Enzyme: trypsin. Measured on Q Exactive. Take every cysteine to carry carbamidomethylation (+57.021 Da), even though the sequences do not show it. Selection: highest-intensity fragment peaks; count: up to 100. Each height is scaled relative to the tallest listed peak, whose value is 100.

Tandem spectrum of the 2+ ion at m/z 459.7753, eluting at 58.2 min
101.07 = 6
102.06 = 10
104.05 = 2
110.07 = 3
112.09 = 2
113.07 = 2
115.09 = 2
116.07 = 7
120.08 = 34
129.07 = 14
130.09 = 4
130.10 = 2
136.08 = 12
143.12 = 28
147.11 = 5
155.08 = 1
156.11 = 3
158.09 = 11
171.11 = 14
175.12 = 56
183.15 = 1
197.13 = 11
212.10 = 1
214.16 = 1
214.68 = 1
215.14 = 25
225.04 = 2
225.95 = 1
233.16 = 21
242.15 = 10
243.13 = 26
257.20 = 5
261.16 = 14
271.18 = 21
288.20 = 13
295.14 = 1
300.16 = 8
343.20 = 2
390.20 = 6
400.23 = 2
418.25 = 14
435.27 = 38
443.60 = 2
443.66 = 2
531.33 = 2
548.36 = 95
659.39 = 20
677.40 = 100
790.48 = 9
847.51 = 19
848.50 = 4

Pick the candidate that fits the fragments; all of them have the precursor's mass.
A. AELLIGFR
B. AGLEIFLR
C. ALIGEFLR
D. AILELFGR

Answer: B

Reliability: confident
Labelled peaks:
101.07: a2
102.06: imm E
112.09: imm R-NH3
120.08: imm F
129.07: b2
143.12: internal-GL-CO
158.09: y1-NH3
171.11: internal-GL
175.12: y1
214.16: a3
215.14: internal-LE-CO
233.16: internal-IF-CO
242.15: b3
243.13: internal-LE
261.16: internal-IF
271.18: y2-NH3
288.20: y2
300.16: internal-GLE
390.20: internal-EIF
418.25: y3-NH3
435.27: y3
531.33: y4-NH3
548.36: y4
659.39: y5-H2O
677.40: y5
790.48: y6
847.51: y7